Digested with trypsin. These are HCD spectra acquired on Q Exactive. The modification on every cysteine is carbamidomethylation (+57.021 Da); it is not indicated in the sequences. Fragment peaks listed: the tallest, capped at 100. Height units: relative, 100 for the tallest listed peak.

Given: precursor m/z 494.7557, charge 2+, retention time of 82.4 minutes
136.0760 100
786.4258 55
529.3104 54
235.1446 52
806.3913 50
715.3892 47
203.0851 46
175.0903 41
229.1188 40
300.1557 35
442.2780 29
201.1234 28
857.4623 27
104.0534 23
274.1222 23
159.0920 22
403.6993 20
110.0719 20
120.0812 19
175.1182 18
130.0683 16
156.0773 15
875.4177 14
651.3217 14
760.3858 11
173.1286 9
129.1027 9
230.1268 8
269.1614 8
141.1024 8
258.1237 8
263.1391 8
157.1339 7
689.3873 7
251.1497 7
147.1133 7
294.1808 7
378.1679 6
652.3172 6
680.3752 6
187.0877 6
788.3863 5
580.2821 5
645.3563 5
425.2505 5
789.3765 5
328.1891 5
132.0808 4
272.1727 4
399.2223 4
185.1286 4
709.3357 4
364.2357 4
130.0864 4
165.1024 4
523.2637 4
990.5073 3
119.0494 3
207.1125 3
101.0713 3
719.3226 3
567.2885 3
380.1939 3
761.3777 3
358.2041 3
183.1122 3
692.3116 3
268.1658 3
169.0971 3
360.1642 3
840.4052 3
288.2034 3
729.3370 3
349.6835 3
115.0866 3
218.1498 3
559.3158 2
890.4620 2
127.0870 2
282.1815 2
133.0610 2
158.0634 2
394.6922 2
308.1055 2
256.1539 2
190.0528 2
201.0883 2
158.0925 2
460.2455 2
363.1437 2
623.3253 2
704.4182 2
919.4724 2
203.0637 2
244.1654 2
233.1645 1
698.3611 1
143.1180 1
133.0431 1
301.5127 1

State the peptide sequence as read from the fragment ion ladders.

The precursor has m/z 494.7557 and charge 2+, which gives a neutral mass of 987.497 Da.

y ladder, read from the C-terminal end, beginning with water plus a proton (19.018):
y1 175.1182: +156.1004 = R
y(n) 442.2780: +267.1598 = residues left unassigned
y(n) 529.3104: +87.0324 = S
y(n) 715.3892: +186.0788 = W
y(n) 786.4258: +71.0366 = A
y(n) 857.4623: +71.0365 = A
Whole peptide (MH+) minus the last y ion: 131.04 = M

Stepping through the b ions from the N-terminus, beginning from a proton (1.007):
b2 203.0851: +202.0778 = maybe A + M, or D + S, or T + T; order not shown
b3 274.1222: +71.0371 = A

Putting the steps together: MAAWS(267.1598 Da)R. This is not a full sequence.

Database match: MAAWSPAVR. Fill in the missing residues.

267.1598 = PAV (calculated 267.158)
Total: 987.496 Da calculated, 987.497 Da from the precursor.

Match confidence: 0.99
Peak annotations: 104.0534 [imm. M]; 158.0925 [y1-NH3+]; 159.0920 [imm. W]; 175.0903 [a2+]; 175.1182 [y1+]; 203.0851 [b2+]; 256.1539 [y5-H2O++]; 268.1658 [int. PAV]; 274.1222 [b3+]; 349.6835 [y6-NH3++]; 425.2505 [y4-NH3+]; 442.2780 [y4+]; 529.3104 [y5+]; 698.3611 [y6-NH3+]; 715.3892 [y6+]; 786.4258 [y7+]; 857.4623 [y8+]